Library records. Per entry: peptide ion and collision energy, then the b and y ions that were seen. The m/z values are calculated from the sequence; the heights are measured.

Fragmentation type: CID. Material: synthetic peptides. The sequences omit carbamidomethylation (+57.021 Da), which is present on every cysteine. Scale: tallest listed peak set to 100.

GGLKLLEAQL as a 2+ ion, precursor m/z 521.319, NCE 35
-----
mz[455.771]=100 b9^2+
mz[582.397]=65 b6
mz[711.440]=49 b7
mz[460.240]=30 y4
mz[782.477]=28 b8
mz[910.536]=23 b9
mz[391.742]=22 b8^2+
mz[331.198]=16 y3
mz[260.160]=8 y2
mz[469.313]=7 b5
mz[356.229]=6 b4
mz[686.408]=5 y6
mz[573.324]=4 y5
mz[464.297]=3 y8^2+
mz[814.503]=2 y7
-----

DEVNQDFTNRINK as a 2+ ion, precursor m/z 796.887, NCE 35
-----
mz[739.373]=100 y12^2+
mz[892.500]=77 y7
mz[674.852]=65 y11^2+
mz[625.318]=42 y10^2+
mz[1007.527]=42 y8
mz[745.432]=29 y6
mz[1332.618]=29 b11
mz[1249.628]=18 y10
mz[666.813]=17 b11^2+
mz[1135.585]=17 y9
mz[644.384]=16 y5
mz[1219.534]=15 b10
mz[701.274]=14 b6
mz[1446.661]=14 b12
mz[245.077]=9 b2
mz[530.341]=9 y4
mz[568.296]=9 y9^2+
mz[586.247]=9 b5
mz[261.156]=8 y2
mz[344.145]=6 b3
mz[458.188]=6 b4
mz[374.240]=5 y3
mz[610.271]=5 b10^2+
mz[723.834]=3 b12^2+
mz[848.342]=3 b7
mz[446.754]=2 y7^2+
mz[949.390]=2 b8
mz[1348.697]=2 y11
-----

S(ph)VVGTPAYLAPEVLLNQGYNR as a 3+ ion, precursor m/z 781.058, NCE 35
-----
mz[988.515]=100 y18^2+
mz[751.348]=80 y6
mz[687.362]=63 y12^2+
mz[651.844]=52 y11^2+
mz[509.247]=51 y4
mz[909.481]=34 y16^2+
mz[960.005]=34 y17^2+
mz[864.432]=28 y7
mz[743.904]=26 y13^2+
mz[637.305]=23 y5
mz[692.302]=20 b7
mz[825.436]=18 y14^2+
mz[366.142]=17 b3
mz[524.212]=17 b5
mz[977.516]=17 y8
mz[1039.486]=17 b10
mz[452.225]=16 y3
mz[1038.050]=15 y19^2+
mz[968.449]=14 b9
mz[621.264]=12 b6
mz[255.127]=10 y4^2+
mz[289.162]=10 y2
mz[603.317]=9 y10^2+
mz[855.365]=8 b8
mz[1076.585]=8 y9
mz[1087.584]=8 y20^2+
mz[1302.680]=8 y11
mz[432.720]=7 y7^2+
mz[423.164]=6 b4
mz[538.796]=6 y9^2+
mz[860.954]=6 y15^2+
mz[267.074]=4 b2
mz[489.262]=4 y8^2+
mz[1136.539]=4 b11
mz[1364.650]=4 b13
mz[1205.627]=3 y10
mz[1477.734]=3 b14
mz[226.616]=2 y3^2+
mz[376.178]=2 y6^2+
mz[1265.581]=2 b12
mz[1486.801]=2 y13
mz[319.156]=1 y5^2+
mz[1373.717]=1 y12
mz[1590.818]=1 b15
-----